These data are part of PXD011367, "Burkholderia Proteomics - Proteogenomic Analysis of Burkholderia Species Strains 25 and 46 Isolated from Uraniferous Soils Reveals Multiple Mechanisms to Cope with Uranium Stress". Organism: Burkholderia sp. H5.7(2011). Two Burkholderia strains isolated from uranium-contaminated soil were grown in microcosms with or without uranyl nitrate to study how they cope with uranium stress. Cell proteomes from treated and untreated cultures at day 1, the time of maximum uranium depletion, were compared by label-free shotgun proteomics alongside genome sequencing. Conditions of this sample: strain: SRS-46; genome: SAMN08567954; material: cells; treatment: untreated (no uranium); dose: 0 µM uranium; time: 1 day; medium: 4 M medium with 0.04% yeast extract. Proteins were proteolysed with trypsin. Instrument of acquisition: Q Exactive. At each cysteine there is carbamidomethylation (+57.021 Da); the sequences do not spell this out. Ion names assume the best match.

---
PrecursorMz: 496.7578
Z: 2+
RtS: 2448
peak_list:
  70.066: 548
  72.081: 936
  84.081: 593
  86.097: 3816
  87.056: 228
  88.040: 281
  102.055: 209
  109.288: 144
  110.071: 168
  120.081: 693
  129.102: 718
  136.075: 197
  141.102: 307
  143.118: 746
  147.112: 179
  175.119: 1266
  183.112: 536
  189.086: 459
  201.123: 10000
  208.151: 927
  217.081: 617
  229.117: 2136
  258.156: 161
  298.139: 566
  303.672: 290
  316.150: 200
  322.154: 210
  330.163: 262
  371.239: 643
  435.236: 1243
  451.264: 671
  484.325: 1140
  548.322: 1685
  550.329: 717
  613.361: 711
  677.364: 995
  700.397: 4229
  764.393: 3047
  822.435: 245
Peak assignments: y1 175.119; y2 322.154; y3 435.236; y4 548.322; y5 677.364; y6 764.393; b2 229.117; b3 316.150; y2-CH4SO 258.156; y3-CH4SO 371.239; y4-CH4SO 484.325; y6-CH4SO 700.397; b3-H2O 298.139; a1 88.040; a2 201.123; int. SE-CO 189.086; int. SE 217.081; int. LSE 330.163; imm L/I 86.097; imm E 102.055
Candidates: {"DLSELIM(+15.99)R": "99%"}
Mods: oxidation on M7 | Explained intensity: 78% | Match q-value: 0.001 | Measured neutral mass: 991.501 Da | Order not shown by the fragments: D1-L2